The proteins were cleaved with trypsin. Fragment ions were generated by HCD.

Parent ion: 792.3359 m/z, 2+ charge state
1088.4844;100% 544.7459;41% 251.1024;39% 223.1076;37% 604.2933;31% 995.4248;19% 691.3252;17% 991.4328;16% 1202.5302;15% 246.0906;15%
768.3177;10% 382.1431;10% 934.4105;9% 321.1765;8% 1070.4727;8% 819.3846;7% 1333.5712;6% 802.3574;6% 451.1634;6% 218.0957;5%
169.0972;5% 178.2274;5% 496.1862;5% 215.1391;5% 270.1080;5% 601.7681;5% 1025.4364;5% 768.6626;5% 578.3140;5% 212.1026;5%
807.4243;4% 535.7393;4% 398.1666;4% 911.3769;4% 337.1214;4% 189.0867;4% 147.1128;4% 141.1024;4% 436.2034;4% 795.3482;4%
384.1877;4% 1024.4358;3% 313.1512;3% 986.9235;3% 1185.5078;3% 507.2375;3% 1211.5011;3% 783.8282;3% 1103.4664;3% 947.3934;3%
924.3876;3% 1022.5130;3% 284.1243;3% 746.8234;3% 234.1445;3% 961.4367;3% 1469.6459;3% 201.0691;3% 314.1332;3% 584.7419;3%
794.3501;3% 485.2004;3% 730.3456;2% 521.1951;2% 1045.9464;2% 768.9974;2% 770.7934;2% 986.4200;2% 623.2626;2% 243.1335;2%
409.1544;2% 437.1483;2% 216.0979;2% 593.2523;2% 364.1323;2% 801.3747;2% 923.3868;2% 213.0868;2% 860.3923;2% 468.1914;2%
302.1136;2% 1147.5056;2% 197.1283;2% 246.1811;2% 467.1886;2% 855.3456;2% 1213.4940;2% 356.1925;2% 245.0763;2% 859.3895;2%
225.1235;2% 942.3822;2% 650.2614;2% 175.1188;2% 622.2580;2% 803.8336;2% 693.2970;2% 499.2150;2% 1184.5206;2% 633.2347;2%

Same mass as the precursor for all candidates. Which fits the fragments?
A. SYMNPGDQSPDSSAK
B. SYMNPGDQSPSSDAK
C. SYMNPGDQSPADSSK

Answer: C
How many b and y ions match? 16 for A, 16 for B and 19 for C.

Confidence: 0.99
Fragment annotation: 141.1024 = internal PA-CO; 147.1128 = y1; 169.0972 = internal PA; 212.1026 = internal NP; 216.0979 = internal QS; 218.0957 = internal MN-CO; 223.1076 = a2; 234.1445 = y2; 246.0906 = internal MN; 251.1024 = b2; 270.1080 = internal PGD; 284.1243 = internal PAD; 313.1512 = internal QSP; 321.1765 = y3; 364.1323 = b3-H2O; 382.1431 = b3; 384.1877 = internal QSPA; 398.1666 = internal PGDQ; 409.1544 = internal YMN; 436.2034 = y4; 468.1914 = a4; 485.2004 = internal PGDQS; 496.1862 = b4; 507.2375 = y5; 535.7393 = y11-H2O^2; 544.7459 = y11^2; 593.2523 = y12-NH3^2; 601.7681 = y12^2; 604.2933 = y6; 633.2347 = b6-NH3; 650.2614 = b6; 691.3252 = y7; 783.8282 = parent-NH3^2; 801.3747 = y8-H2O; 802.3574 = y8-NH3; 819.3846 = y8; 934.4105 = y9; 991.4328 = y10; 1070.4727 = y11-H2O; 1088.4844 = y11; 1184.5206 = y12-H2O; 1185.5078 = y12-NH3; 1202.5302 = y12; 1333.5712 = y13